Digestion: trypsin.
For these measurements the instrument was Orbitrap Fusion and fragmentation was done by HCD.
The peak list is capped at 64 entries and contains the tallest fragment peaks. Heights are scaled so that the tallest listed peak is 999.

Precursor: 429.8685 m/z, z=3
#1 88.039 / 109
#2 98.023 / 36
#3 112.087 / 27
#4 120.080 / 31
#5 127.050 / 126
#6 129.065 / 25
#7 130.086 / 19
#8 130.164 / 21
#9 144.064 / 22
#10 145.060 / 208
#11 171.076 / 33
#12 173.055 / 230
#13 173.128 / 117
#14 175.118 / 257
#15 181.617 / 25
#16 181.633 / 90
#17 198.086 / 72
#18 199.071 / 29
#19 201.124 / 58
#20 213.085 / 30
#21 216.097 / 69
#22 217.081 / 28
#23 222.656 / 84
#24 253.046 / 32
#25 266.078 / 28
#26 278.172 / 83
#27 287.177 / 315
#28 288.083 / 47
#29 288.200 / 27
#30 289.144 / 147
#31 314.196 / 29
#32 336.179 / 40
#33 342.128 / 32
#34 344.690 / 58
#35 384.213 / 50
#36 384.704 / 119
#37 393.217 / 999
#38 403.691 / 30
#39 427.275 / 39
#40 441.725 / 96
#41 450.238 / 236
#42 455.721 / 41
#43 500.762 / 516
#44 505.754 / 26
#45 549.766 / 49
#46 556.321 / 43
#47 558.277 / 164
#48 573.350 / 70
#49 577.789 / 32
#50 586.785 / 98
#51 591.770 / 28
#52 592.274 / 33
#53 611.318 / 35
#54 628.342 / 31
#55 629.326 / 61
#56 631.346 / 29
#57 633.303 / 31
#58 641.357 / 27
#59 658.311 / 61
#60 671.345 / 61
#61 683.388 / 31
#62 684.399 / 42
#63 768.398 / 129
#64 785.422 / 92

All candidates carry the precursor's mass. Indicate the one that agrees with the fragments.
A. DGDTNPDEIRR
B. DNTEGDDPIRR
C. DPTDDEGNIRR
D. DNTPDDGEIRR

The answer is A.

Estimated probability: 99%
Ions assigned: 175.118 y1; 222.656 y3++; 573.350 y4; 287.177 y4++; 344.690 y5++; 785.422 y6; 393.217 y6++; 450.238 y7++; 500.762 y8++; 558.277 y9++; 586.785 y10++; 173.055 b2; 288.083 b3; 314.196 y2-NH3; 427.275 y3-NH3; 556.321 y4-NH3; 278.172 y4-H2O++; 671.345 y5-NH3; 336.179 y5-NH3++; 768.398 y6-NH3; 384.213 y6-H2O++; 384.704 y6-NH3++; 441.725 y7-NH3++; 549.766 y9-NH3++; 577.789 y10-H2O++; 88.039 a1; 145.060 a2; 198.086 int. TN-H2O; 199.071 int. DT-H2O; 213.085 int. PD; 216.097 int. TN; 217.081 int. DT; 342.128 int. PDE; 611.318 int. PDEIR; 112.087 R-NH3 immonium